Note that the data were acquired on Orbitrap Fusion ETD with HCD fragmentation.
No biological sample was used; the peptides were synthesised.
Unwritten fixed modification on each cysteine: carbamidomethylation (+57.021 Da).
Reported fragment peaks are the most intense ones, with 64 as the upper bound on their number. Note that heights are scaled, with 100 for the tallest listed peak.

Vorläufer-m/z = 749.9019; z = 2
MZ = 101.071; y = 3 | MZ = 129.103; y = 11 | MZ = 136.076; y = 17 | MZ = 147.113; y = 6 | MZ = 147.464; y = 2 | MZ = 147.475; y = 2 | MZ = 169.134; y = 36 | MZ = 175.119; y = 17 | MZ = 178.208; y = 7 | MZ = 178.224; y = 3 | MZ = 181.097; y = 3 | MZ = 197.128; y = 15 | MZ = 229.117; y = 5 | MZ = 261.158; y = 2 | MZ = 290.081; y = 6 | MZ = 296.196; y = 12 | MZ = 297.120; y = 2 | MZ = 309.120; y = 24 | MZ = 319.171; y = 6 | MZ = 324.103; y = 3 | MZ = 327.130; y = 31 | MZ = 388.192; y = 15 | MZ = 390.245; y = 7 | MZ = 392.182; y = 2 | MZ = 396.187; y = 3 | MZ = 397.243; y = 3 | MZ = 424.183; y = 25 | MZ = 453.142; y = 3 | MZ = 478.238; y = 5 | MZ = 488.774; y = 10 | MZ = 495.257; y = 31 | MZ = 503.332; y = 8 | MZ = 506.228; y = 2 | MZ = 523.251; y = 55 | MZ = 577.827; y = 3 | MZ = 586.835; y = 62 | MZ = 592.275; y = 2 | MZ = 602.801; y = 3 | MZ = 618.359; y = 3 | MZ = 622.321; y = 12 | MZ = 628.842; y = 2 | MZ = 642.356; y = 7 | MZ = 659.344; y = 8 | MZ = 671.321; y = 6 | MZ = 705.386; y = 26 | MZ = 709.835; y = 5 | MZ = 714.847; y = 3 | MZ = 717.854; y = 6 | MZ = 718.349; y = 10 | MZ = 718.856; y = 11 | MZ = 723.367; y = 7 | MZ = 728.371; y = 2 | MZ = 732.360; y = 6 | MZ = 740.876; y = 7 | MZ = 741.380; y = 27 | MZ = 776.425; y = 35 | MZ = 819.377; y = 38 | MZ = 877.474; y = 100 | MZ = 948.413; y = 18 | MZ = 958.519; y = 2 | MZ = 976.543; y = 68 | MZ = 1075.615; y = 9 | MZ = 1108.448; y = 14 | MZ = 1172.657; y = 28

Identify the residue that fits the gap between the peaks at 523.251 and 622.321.
Delta = 99.070; match: valine (V) (residue mass 99.068).

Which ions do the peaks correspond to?
175.12 (y1 +R); 390.25 (y3 +SK); 503.33 (y4 +I); 618.36 (y5 +D); 705.39 (y6 +S); 776.43 (y7 +A); 877.47 (y8 +T); 976.54 (y9 +V); 488.77 (y9^2); 1075.62 (y10 +V); 1172.66 (y11 +P); 586.84 (y11^2); 327.13 (b3 +(-17.03)-QSQ); 424.18 (b4 +P); 523.25 (b5 +V); 622.32 (b6 +V); 723.37 (b7 +T); 577.83 (y11-H2O^2); 642.36 (y12-NH3^2); 309.12 (b3-H2O); 506.23 (b5-NH3); 396.19 (a4); 495.26 (a5); 741.38 (precursor-NH3^2); 169.13 (internal-PV-CO); 197.13 (internal-PV); 229.12 (internal-DI); 296.20 (internal-PVV); 397.24 (internal-PVVT); 101.07 (imm Q)

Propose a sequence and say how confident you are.
1. (-17.03)-QSQPVVTASDISKR 90%

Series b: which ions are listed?
b3, b4, b5, b6 and b7.

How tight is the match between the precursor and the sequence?
The calculated m/z equals 749.8966; accordingly, the error equals +7.0 ppm.

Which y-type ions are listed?
y1, y3, y4, y5, y6, y7, y8, y9, y10 and y11.